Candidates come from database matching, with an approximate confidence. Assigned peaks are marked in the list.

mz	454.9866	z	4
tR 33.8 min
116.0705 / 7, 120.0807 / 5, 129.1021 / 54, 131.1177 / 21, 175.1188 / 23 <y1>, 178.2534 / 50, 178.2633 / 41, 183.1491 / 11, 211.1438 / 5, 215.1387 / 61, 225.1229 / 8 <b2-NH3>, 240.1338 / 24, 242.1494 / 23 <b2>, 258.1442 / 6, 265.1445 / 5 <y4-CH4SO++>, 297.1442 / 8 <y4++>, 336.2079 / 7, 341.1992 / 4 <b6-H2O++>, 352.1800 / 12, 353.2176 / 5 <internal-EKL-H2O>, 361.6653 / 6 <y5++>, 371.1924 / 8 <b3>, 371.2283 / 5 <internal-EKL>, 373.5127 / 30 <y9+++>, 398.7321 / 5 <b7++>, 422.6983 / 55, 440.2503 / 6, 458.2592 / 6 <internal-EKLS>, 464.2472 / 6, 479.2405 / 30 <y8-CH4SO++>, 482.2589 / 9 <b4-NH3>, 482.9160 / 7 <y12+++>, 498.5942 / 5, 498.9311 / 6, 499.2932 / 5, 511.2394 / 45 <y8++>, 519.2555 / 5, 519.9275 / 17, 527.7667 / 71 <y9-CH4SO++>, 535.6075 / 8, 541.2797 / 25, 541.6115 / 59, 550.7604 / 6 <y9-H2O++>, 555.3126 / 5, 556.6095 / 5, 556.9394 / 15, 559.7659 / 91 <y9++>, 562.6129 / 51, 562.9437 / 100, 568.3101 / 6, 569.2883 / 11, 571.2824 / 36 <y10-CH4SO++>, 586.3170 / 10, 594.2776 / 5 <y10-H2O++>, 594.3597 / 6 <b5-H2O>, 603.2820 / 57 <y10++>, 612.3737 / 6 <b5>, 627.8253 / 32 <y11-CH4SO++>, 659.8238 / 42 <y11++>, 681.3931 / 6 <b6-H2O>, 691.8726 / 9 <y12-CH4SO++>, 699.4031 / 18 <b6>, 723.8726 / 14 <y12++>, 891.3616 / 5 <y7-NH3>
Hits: {"LQEKLSPLGEEM[Oxidation]RDR": "near certain, 99%"}
Formula: C75H129N23O27S; Theoretical neutral mass: 1815.9149 Da; Matched intensity: 47%; Backbone bonds with an ion: 9 of 14; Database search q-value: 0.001; Species: Homo sapiens; Observed mass: 1815.917 Da; Residues whose order the peaks leave open: L1-Q2, L8-E10, M12-D14

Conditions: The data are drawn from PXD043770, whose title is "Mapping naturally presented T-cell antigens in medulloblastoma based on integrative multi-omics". The specimen is from Homo sapiens. Recorded for this sample: material: brain tumor tissue; clinical group: medulloblastoma; extract: HLA class II immunoprecipitation (Tü39 and L243). No protease digestion was performed before the peptides were measured. MS2 spectra: HCD, acquired on Orbitrap Fusion Lumos.